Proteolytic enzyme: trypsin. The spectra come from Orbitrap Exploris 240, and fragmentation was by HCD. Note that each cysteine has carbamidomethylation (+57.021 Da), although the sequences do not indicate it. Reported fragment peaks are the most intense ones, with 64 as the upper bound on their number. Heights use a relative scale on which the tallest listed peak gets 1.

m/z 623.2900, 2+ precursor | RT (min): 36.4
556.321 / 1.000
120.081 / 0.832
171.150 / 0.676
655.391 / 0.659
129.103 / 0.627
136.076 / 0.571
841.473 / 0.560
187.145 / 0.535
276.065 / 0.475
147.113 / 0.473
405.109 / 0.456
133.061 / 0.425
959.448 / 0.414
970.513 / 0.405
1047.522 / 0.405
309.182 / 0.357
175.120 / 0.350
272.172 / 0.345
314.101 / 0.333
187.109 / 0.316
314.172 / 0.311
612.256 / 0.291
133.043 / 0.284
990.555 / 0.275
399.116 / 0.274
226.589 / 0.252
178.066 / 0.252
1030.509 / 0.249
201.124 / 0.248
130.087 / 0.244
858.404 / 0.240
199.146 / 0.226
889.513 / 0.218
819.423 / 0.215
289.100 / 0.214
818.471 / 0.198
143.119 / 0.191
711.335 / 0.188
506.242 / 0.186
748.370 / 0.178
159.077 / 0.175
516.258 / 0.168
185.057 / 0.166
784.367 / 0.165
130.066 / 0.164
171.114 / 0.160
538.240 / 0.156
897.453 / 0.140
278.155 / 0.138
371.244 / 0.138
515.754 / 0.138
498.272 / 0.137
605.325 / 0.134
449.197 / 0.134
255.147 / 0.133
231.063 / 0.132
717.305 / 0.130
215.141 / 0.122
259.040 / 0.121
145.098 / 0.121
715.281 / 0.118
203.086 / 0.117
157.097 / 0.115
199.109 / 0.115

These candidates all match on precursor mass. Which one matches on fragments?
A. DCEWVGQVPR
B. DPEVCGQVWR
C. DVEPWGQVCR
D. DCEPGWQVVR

A
How many b and y ions does each candidate match? 9 for A, 1 for B, 1 for C and 5 for D.

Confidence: high, 99%
Ion assignments:
133.043 → imm C(cam)
175.120 → y1
255.147 → y2-NH3
272.172 → y2
276.065 → b2
371.244 → y3
405.109 → b3
556.321 → y5
655.391 → y6
841.473 → y7
970.513 → y8